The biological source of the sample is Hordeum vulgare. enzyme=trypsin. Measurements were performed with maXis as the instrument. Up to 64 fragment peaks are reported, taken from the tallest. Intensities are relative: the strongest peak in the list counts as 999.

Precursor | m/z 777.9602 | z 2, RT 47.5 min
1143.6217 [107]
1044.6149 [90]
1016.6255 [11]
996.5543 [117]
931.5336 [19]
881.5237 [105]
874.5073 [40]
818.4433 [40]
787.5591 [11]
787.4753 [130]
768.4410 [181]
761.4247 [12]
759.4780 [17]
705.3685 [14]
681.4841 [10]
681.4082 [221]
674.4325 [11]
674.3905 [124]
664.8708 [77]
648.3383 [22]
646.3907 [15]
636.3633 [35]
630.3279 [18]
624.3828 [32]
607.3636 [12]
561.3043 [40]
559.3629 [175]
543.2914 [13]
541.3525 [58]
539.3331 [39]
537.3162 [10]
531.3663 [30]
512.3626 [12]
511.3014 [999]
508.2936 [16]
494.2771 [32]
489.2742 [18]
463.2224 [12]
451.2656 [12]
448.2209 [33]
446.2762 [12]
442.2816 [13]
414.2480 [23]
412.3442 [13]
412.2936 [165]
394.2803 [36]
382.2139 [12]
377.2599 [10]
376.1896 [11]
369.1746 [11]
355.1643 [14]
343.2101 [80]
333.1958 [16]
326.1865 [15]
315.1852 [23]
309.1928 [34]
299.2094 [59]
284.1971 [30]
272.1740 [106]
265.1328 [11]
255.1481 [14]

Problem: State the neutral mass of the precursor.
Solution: It is 1553.906 Da, since (m/z − 1.00728) × 2 gives that value.

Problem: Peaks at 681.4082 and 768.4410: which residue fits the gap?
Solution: They sit 87.0328 apart, and that matches serine (S) (residue mass 87.0320).

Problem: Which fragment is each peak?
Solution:
- 272.1740: y2+ +PR
- 343.2101: y3+ +A
- 414.2480: y4+ +A
- 511.3014: y5+ +P
- 624.3828: y6+ +I
- 681.4082: y7+ +G
- 768.4410: y8+ +S
- 881.5237: y9+ +L
- 996.5543: y10+ +D
- 1143.6217: y11+ +F
- 636.3633: y12++ +K
- 664.8708: y13++ +G
- 284.1971: b3+ +LLG
- 412.2936: b4+ +K
- 559.3629: b5+ +F
- 674.3905: b6+ +D
- 787.4753: b7+ +L
- 874.5073: b8+ +S
- 931.5336: b9+ +G
- 1044.6149: b10+ +I
- 255.1481: y2-NH3+
- 326.1865: y3-NH3+
- 494.2771: y5-NH3+
- 607.3636: y6-NH3+
- 394.2803: b4-H2O+
- 541.3525: b5-H2O+
- 531.3663: a5+
- 646.3907: a6+
- 759.4780: a7+
- 1016.6255: a10+
- 299.2094: LGK internal
- 333.1958: GKF internal
- 376.1896: FDL internal
- 446.2762: LGKF internal
- 448.2209: GKFD internal
- 463.2224: FDLS internal

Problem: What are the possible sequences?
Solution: LLGKFDLSGIPAAPR, 99%

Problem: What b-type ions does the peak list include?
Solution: b3, b4, b5, b6, b7, b8, b9 and b10.